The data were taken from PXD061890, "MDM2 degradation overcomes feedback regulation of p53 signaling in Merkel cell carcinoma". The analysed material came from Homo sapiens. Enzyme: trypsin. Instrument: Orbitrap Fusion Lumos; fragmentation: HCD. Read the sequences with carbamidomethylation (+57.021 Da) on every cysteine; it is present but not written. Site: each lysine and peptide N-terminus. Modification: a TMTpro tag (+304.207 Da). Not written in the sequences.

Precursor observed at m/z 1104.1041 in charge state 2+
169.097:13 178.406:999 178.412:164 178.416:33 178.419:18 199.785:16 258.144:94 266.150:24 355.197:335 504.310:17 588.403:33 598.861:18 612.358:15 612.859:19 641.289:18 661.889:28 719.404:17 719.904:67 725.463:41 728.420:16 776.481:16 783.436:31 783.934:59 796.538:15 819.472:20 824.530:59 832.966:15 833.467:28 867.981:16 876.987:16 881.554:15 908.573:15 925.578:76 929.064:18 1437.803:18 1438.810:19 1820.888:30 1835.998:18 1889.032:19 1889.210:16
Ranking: {"LGLHVTPSNVDQVSTPPAA": "99%"}
Modifications: only the fixed ones
Calculated monoisotopic mass: 2206.1918 Da
Precursor mass error: +0.8 ppm
Intensity explained: 35%
Bonds covered: 11 of 18
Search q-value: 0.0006
Stretches of unproven order: L1-L3, P7-N9, S14-T15, P17-A19
Assignments: 258.144 [y3+] | 355.197 [y4+] | 588.403 [b3+] | 725.463 [b4+] | 824.530 [b5+] | 925.578 [b6+] | 612.358 [b9++] | 661.889 [b10++] | 1437.803 [b11+] | 719.404 [b11++] | 783.436 [b12++] | 832.966 [b13++] | 796.538 [a5+] | 266.150 [PPA internal] | 641.289 [PSNVDQ internal] | 612.859 [b9++ isotope] | 833.467 [b13++ isotope] | 1438.810 [b11+ isotope]